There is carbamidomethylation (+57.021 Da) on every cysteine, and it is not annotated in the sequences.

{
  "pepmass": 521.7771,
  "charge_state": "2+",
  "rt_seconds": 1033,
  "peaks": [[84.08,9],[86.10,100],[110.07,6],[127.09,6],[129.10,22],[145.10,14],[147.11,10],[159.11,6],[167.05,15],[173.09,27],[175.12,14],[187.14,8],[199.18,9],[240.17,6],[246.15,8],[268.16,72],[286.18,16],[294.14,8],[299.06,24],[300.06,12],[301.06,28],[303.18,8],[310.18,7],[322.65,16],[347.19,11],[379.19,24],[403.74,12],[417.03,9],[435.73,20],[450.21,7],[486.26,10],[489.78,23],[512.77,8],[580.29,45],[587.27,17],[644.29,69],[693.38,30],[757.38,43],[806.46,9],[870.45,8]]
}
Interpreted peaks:
mz,ion
86.10,L/I immonium
268.16,b3-H2O
644.29,y5
580.29,y5-CH4SO
757.38,y6
693.38,y6-CH4SO
173.09,b2
379.19,y6^2+
489.78,parent-CH4SO^2+
435.73,y7^2+
587.27,y4
322.65,y5^2+
286.18,b3
175.12,y1
145.10,a2
403.74,y7-CH4SO^2+
347.19,y6-CH4SO^2+
486.26,y8^2+
806.46,y7-CH4SO
870.45,y7
303.18,y2
512.77,parent-H2O^2+
294.14,y4^2+
450.21,y3
110.07,H immonium
Candidate sequences:
1. ATILGHM(+15.99)QR [0.99]
Mods: oxidation on M7
Elemental formula: C43H75N15O13S
Intensity explained: 78%
Backbone bonds with an ion: 8 of 8
Order taken from the database: none

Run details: enzyme=trypsin.